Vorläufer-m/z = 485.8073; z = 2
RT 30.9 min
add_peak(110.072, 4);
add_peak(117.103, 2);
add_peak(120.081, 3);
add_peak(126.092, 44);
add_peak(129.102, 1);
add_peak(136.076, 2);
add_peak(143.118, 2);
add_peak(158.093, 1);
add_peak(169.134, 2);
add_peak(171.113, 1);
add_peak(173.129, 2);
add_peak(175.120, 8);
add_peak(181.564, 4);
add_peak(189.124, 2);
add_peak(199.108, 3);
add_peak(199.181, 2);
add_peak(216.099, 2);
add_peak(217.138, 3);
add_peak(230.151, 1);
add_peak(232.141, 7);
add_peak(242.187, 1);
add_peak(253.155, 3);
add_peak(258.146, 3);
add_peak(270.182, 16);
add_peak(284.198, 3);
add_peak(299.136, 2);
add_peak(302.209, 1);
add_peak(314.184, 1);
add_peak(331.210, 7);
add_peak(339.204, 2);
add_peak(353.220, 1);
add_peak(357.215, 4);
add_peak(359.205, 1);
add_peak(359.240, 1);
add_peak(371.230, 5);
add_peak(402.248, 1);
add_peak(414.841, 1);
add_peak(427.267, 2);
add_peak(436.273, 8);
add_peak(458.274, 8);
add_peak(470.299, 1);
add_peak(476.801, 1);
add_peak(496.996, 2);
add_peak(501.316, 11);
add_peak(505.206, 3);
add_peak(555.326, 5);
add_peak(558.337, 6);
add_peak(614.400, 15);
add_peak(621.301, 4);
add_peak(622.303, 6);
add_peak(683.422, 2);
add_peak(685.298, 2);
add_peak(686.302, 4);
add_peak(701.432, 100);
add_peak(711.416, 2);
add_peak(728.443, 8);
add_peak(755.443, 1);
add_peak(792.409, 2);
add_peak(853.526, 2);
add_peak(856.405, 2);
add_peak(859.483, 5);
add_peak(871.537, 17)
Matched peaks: 126.09 imm. K(ac)-NH3 | 143.12 imm. K(ac) | 158.09 y(1)-NH3 | 175.12 y(1) | 230.15 internal K[+42.0106]S-CO | 232.14 y(2) | 242.19 a(2) | 253.16 b(2)-NH3 | 258.15 internal K[+42.0106]S | 270.18 b(2) | 284.20 internal LK[+42.0106] | 314.18 y(3)-NH3 | 331.21 y(3) | 339.20 b(3)-H2O | 353.22 internal K[+42.0106]SL-H2O | 357.22 b(3) | 371.23 internal K[+42.0106]SL | 427.27 y(7)-H2O++ | 436.27 y(7)++ | 470.30 b(4) | 476.80 precursor-H2O++ | 501.32 y(4) | 614.40 y(5) | 683.42 y(6)-H2O | 701.43 y(6) | 853.53 y(7)-H2O | 871.54 y(7)
Peptide call: VK[+42.0106]SLK[+42.0106]VGR
Probability correct: 90%
Theoretical neutral mass: 969.5971 Da
Explained intensity: 73%
Bonds covered: 7 of 7
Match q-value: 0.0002
Source protein: Protein PAL1 (PAL1, Q05518)
Taxon: Saccharomyces cerevisiae
Neutral mass: 969.600 Da
Residues the ladder does not order: none

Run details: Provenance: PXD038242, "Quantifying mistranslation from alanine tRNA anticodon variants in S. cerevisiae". Origin (species): Saccharomyces cerevisiae. Sample conditions: material: cells; medium: medium lacking leucine and uracil. Digested with trypsin. Mass spectrometer Orbitrap Eclipse, fragmentation HCD.